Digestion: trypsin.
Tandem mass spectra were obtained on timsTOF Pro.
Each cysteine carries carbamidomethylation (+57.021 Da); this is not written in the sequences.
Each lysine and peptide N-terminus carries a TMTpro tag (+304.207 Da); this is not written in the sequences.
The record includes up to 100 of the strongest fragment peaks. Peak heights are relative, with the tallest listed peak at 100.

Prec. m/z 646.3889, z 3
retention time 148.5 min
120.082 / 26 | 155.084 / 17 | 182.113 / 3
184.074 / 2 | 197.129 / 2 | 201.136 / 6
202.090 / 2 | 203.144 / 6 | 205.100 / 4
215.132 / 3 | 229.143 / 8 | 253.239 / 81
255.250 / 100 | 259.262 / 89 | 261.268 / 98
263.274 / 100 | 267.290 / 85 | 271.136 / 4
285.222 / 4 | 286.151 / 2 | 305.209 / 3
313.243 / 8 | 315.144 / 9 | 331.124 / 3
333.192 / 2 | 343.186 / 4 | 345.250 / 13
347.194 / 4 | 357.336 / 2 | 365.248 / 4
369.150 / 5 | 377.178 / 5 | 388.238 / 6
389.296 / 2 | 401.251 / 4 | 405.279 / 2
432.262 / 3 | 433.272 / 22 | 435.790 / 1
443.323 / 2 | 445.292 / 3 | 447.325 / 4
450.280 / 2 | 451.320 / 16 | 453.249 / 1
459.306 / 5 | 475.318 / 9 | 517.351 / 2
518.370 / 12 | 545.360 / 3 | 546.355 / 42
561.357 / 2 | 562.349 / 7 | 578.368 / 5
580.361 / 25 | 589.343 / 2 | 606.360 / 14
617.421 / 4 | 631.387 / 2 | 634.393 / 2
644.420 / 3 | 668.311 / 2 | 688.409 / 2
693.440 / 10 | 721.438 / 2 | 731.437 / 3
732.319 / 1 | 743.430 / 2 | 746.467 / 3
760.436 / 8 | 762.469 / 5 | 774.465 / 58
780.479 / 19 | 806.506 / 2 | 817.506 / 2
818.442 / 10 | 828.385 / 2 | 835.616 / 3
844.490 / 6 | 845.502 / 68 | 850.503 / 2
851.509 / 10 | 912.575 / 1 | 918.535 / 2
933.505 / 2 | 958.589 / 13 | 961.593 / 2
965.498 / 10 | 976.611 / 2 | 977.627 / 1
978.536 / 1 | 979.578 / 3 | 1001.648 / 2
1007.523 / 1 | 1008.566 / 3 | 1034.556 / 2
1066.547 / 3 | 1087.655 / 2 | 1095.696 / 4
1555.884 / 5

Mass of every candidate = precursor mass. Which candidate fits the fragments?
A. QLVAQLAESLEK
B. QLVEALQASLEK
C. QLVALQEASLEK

B fits best. A count of matched b and y ions gives 6 for A, 11 for B and 7 for C.

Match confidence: secure
Peaks accounted for: 451.320: y1; 580.361: y2; 693.440: y3; 780.479: y4; 851.509: y5; 979.578: y6; 433.272: b1; 546.355: b2; 774.465: b4; 845.502: b5; 958.589: b6; 562.349: y2-H2O; 762.469: y4-H2O; 405.279: a1; 617.421: a3; 746.467: a4; 817.506: a5
Another precursor seems to contribute: GLMPGLTFSNELISR, charge 3, m/z 647.03; its peaks: 475.318: b2; 606.360: b3; 760.436: b5; 965.498: y8; 1066.547: y9